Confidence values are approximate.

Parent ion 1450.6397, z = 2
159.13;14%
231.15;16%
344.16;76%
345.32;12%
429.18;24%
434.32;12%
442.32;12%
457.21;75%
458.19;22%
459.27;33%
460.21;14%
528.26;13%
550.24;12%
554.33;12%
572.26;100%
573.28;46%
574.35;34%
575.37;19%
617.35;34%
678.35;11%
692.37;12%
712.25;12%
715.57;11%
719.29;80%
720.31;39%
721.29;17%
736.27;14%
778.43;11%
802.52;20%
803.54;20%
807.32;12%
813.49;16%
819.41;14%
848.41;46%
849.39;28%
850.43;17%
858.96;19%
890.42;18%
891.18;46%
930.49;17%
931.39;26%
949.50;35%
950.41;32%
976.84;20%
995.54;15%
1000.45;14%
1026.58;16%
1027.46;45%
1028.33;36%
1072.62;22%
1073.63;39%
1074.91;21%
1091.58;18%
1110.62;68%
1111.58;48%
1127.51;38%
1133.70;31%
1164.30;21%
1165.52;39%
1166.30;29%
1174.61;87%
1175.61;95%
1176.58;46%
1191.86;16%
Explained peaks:
ion	m/z
y6	802.52
y7	930.49
y9	1174.61
y16(2+)	890.42
y20(2+)	1091.58
b3	344.16
b4	457.21
b5	572.26
b6	719.29
b7	848.41
b8	949.50
b5-H2O	554.33
b8-H2O	931.39
a4	429.18
b4 isotope	458.19
b5 isotope	573.28
b6 isotope	720.31
b7 isotope	849.39
Best hit: [+42.0106]-ADDLDFETGDAGASATFPM[+15.9949]QC[+125.0477]SALRK
Conf.: low, 40%
Precursor neutral mass: 2899.265 Da

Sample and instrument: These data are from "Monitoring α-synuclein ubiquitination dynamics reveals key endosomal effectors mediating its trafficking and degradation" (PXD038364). Sample organism: Homo sapiens. Anti-alpha-synuclein immunoprecipitation, on-bead reduction, iodoacetamide alkylation, SMART Digest trypsin at 70°C; nanoLC on 50 cm EasySpray column, 60 min gradient; Orbitrap Fusion Lumos or Q Exactive, HCD with ion trap MS2, label-free MaxQuant quantification. The sample: method: HCD, ion trap MS2, MaxQuant peak list partition of pooled runs; content: spectra pooled from all runs. The proteins underwent trypsin digestion. Fragment masses are of low resolution, good to about 0.5 m/z.